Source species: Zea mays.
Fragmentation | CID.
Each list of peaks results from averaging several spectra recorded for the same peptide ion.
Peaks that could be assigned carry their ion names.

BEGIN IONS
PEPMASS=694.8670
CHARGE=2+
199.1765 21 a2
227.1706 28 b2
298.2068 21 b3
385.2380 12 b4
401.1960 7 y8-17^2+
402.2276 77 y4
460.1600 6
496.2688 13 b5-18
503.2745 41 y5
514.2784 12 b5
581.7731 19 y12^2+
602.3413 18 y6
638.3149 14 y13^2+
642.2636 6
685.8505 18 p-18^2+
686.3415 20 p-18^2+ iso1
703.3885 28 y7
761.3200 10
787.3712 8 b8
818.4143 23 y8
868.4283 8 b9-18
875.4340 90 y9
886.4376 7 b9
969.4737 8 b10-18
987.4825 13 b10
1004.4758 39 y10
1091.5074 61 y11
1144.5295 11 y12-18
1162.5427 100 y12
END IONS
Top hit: LIASEGDTVTPGTK - high, 99%
Modified residues: none
Molecular formula: C59H101N15O23
Theoretical neutral mass: 1387.7195 Da